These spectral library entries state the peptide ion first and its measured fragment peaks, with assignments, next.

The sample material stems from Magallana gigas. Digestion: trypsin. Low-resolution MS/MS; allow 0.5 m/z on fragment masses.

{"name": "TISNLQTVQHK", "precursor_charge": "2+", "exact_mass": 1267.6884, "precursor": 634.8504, "mz": [187.09,284.27,394.32,395.29,412.25,482.97,484.32,488.28,511.33,512.35,518.64,519.42,520.44,527.95,529.18,569.22,571.40,577.44,581.48,582.38,584.61,585.52,590.43,594.50,599.14,600.25,601.13,601.73,602.51,605.34,607.48,608.56,612.33,613.41,616.04,617.30,618.35,619.56,622.62,623.41,624.63,625.62,626.49,686.79,696.83,719.63,721.33,722.34,723.41,740.39,741.43,758.57,786.67,822.45,839.50,853.47,958.43,967.50,968.56,1026.38,1037.54,1054.56,1055.61,1122.51], "intensity": [6,5,5,6,7,6,9,5,14,6,7,8,6,100,13,7,6,5,8,6,9,6,6,5,7,8,5,5,5,6,5,5,29,9,99,57,13,8,16,7,9,72,43,5,8,6,8,6,9,24,10,5,5,7,5,10,8,7,5,5,7,25,14,5], "assignment": ["a(2)","","","y(3)-NH3","y(3)","","y(8)++","","y(4)","","","","","y(9)++","","","","","","","y(10)++","","","","","","","","","","","","y(5)","y(5) 13C","","","","","","","","p-H2O++","","","","","","","y(6)-NH3","y(6)","y(6) 13C","","","","b(8)-H2O","y(7)","","","","","y(9)-NH3","y(9)","y(9) 13C","b(10)"]}
Chance of being right: 99%

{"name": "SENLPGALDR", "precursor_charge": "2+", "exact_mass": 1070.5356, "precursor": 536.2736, "mz": [217.10,281.12,331.17,353.25,371.30,403.35,412.29,416.22,426.33,427.25,444.26,472.31,473.91,474.79,479.42,486.36,493.71,498.27,503.14,504.10,507.38,514.47,515.45,517.37,518.39,519.18,520.02,520.93,523.25,524.06,524.67,526.61,527.54,528.34,529.38,585.01,586.25,604.74,610.06,622.64,628.37,629.35,632.67,637.69,638.46,647.59,648.54,651.95,679.11,689.60,690.43,701.44,702.58,711.50,712.37,717.77,718.54,741.42,760.44,823.41,830.45,831.48,855.46,943.51], "intensity": [4,7,11,4,5,4,10,16,5,4,39,3,4,8,5,5,4,4,7,3,3,4,5,4,13,14,3,8,3,5,4,11,40,7,4,4,7,3,3,4,100,12,4,6,6,8,4,5,3,6,3,3,3,21,4,3,4,5,3,7,9,3,14,7], "assignment": ["b(2)","","b(3)","","","y(3)","","a(4)","b(4)-H2O","","b(4)","","","","","","","","","","","","","","","","","","b(5)-H2O","","","","p-H2O++","","","","","","","","y(6)","y(6) 13C","","","","","","","","","","","","","","","","y(7)","","","","","y(8)",""]}
Chance of being right: 98%

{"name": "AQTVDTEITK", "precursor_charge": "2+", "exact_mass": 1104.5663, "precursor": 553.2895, "mz": [200.05,294.18,299.28,301.11,327.24,438.20,444.46,453.10,454.00,456.31,474.06,495.42,508.40,509.30,510.21,513.48,514.48,516.02,517.87,519.18,520.20,521.03,521.99,522.81,525.42,526.45,527.24,528.93,529.95,530.90,532.11,533.27,534.44,535.50,536.35,537.45,538.37,540.57,541.46,544.04,544.80,546.23,601.37,607.05,616.36,627.42,630.40,632.14,633.24,634.69,637.10,645.44,663.43,706.31,709.39,727.97,771.30,780.36,805.35,810.41,811.41,888.44,906.41,907.39], "intensity": [4,2,4,2,2,2,2,5,2,2,2,2,2,2,2,2,2,2,3,2,4,2,2,2,3,3,2,2,5,4,3,3,6,22,7,3,3,5,7,100,31,2,2,2,2,2,2,2,2,2,2,2,2,5,2,3,4,10,6,6,3,2,18,4], "assignment": ["b(2)","","","","","","","","","","","","","","","","","","","","","","","","","","","","","","","","","","","","","","","p-H2O++","","","","","","","","","","","","","","y(6)","","","","","y(7)","","","","y(8)","y(8) 13C"]}
Chance of being right: 98%

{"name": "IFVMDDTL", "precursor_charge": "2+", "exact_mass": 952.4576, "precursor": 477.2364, "mz": [175.17,185.12,213.11,217.08,219.08,233.19,244.18,261.18,330.46,347.28,348.24,360.20,375.29,385.59,411.78,418.26,432.35,436.42,445.28,449.18,449.94,454.45,455.51,456.89,458.25,459.23,460.21,461.53,463.17,464.48,465.38,468.19,488.30,491.23,494.29,504.32,506.40,541.76,550.77,559.37,576.07,594.20,600.30,601.54,606.23,607.29,614.18,615.01,623.50,643.02,651.35,657.34,660.36,693.22,701.33,710.36,721.28,740.38,741.36,742.40,804.33,822.30,823.30,898.42], "intensity": [3,4,5,3,3,6,3,6,4,3,10,11,3,3,3,6,4,5,11,5,3,4,4,5,7,33,7,3,26,4,5,100,4,18,4,3,4,6,7,4,4,9,4,3,18,31,6,3,3,7,3,6,6,4,3,5,9,14,7,6,8,44,3,3], "assignment": ["","","","","","","","b(2)","","","y(3)","b(3)","","","","","","","","","","","","","","","","","y(4)","","","p-H2O++","","b(4)","","","","","","","","y(5)","","","b(5)","","","","","","","","","","","","b(6)","","","","b(7)-H2O","b(7)","b(7) 13C",""]}
Chance of being right: 99%

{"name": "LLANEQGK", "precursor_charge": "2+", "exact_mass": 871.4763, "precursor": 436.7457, "mz": [175.11,199.15,200.14,204.14,227.19,228.19,280.28,288.28,298.29,308.29,322.30,323.43,332.28,371.20,372.29,380.41,385.31,386.90,392.39,393.37,398.51,400.37,401.20,402.06,403.55,404.46,405.49,406.45,408.42,409.42,410.49,412.37,414.41,415.42,416.46,418.36,419.41,420.31,421.57,422.59,424.43,425.07,425.88,427.56,428.29,429.25,430.37,431.25,461.23,511.43,524.24,540.66,541.38,561.90,575.25,576.27,624.30,629.28,646.27,647.29,669.33,671.37,759.37,760.36], "intensity": [2,24,2,2,21,2,1,1,3,1,2,1,2,1,2,3,1,1,1,1,1,1,1,2,1,2,2,2,1,1,3,2,4,1,2,8,13,3,2,3,3,4,2,21,24,1,6,1,2,2,1,2,2,2,10,2,2,2,100,23,2,1,4,2], "assignment": ["","a(2)","","","b(2)","","","","b(3)","","","","","","","y(7)++","","","","","","","","","","","","","","","","","","","","","","","","","","","","p-H2O++","","","","","y(4)","","","","","","y(5)","y(5) 13C","","","y(6)","y(6) 13C","","","y(7)","y(7) 13C"]}
Chance of being right: 99%